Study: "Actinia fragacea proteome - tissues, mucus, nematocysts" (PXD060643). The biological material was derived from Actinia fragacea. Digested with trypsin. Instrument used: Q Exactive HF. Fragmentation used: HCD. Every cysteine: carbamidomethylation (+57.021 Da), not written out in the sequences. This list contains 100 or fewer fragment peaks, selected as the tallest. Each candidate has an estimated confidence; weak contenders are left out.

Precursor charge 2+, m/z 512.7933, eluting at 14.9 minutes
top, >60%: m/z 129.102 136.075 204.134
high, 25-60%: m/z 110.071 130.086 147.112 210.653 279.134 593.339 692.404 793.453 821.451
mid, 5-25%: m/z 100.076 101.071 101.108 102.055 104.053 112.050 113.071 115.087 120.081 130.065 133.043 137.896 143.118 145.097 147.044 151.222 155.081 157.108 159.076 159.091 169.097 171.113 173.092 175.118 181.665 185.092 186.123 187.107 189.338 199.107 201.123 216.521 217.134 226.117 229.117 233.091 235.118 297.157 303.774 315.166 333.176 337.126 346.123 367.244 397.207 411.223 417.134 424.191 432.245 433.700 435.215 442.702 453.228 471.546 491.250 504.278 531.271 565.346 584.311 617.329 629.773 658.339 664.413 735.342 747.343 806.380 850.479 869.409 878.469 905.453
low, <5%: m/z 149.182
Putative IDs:
1. RPLPEVEGK, probability 99%
Modifications: none
Theoretical neutral mass: 1023.5713 Da
Mass error: +0.7 ppm
Explained intensity: 45%
Bond coverage: 5 of 8
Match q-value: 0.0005
Protein match: 40S ribosomal protein S6 (LOC116294612, A0A6P8HP05)
Observed mass: 1023.572 Da
What each peak is: y1-18 at 129.102; y2 at 204.134; y1 at 147.112; b5 at 593.339; b7 at 821.451; b6 at 692.404; y1-17 at 130.086; a7 at 793.453; Imm-E at 102.055; b8 at 878.469; y2-18 at 186.123; y3 at 333.176; b3 at 367.244; y4 at 432.245; y3-18 at 315.166; y6 at 658.339; y2-17 at 187.107; a6 at 664.413; a8 at 850.479; a5 at 565.346; prec-17^2 at 504.278; Imm-K at 101.108